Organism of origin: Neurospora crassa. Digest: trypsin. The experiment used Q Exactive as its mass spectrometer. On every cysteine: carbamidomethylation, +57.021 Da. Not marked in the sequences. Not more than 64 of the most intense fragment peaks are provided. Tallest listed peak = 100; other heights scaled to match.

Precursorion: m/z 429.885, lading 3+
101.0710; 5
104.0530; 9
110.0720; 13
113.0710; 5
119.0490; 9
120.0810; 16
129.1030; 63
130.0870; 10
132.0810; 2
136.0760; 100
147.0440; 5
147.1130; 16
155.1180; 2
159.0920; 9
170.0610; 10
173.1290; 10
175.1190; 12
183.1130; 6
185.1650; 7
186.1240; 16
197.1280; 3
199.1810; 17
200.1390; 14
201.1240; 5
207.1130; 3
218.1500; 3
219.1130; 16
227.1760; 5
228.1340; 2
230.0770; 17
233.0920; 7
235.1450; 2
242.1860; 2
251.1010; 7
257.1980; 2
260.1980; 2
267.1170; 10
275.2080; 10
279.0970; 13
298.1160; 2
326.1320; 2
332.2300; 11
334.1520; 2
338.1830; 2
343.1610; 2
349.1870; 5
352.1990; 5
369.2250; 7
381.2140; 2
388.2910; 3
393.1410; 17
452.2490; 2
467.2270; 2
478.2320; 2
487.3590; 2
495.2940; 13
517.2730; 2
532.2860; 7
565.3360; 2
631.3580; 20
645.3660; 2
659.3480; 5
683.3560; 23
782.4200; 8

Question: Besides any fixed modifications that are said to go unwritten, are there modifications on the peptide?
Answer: No, there is none to report.

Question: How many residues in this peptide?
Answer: A total of 11 residues.

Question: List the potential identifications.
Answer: YDNLVGMYGKK, probability 0.99

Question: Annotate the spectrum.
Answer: 104.0530 (M immonium) | 129.1030 (y1-H2O) | 130.0870 (y1-NH3) | 136.0760 (Y immonium) | 147.1130 (y1) | 251.1010 (a2) | 257.1980 (y2-H2O) | 275.2080 (y2) | 279.0970 (b2) | 332.2300 (y3) | 343.1610 (internal DNL) | 349.1870 (internal YGK) | 393.1410 (b3) | 495.2940 (y4) | 683.3560 (y6) | 782.4200 (y7)

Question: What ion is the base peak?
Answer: Ion: Y immonium. m/z: 136.0760. Corresponds to the immonium ion of tyrosine.

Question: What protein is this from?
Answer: Histidine--tRNA ligase, mitochondrial (NCU06914, Q7S3D9), residues 403 to 413.

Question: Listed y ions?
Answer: y1, y2, y3, y4, y6 and y7.

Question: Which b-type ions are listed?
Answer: b2 and b3.